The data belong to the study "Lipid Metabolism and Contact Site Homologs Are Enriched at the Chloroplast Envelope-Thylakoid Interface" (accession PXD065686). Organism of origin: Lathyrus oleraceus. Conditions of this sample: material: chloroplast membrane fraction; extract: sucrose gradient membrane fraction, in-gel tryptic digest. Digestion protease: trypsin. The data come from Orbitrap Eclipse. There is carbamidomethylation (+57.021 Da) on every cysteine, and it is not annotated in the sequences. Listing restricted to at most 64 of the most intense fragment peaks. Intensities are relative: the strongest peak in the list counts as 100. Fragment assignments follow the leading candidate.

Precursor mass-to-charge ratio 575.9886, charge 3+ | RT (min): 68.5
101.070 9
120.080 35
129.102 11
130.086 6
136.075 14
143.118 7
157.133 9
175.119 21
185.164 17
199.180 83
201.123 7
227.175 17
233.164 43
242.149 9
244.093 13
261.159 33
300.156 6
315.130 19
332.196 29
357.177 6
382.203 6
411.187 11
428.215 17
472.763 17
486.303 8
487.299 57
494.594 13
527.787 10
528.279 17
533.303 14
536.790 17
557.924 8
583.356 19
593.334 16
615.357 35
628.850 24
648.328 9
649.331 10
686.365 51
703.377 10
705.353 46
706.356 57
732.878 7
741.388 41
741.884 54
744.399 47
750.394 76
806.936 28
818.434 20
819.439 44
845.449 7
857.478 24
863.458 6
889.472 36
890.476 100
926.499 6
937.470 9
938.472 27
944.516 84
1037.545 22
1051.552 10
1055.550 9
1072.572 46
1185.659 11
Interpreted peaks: Imm-Q at 101.070; y(1) at 175.119; a(2) at 199.180; int(SL) at 201.123; b(2) at 227.175; int(LQ) at 242.149; int(QD) at 244.093; int(DAL) at 300.156; int(QDA) at 315.130; int(LQD) at 357.177; int(LQDA) at 428.215; y(8)^2 at 472.763; y(4) at 487.299; y(9)-H2O^2 at 527.787; y(9)-NH3^2 at 528.279; y(9)^2 at 536.790; y(10)^2 at 593.334; y(5) at 615.357; y(11)^2 at 628.850; y(12)^2 at 686.365; y(13)-H2O^2 at 741.388; y(13)-NH3^2 at 741.884; y(6) at 744.399; y(13)^2 at 750.394; y(14)^2 at 806.936; y(7) at 857.478; y(8)-H2O at 926.499; y(8) at 944.516; y(9)-NH3 at 1055.550; y(9) at 1072.572; y(10) at 1185.659
Hits:
- LLQDALQSLEQPSKR [firm]
Modified residues: none; Formula: C74H128N22O25; Monoisotopic mass: 1724.9421 Da; Error: +1.1 ppm; Cleavages seen: 12 of 14; From protein: 16S rRNA processing protein RimM (KIW84_071706, A0A9D4ZU32); Order not shown by the fragments: P12-K14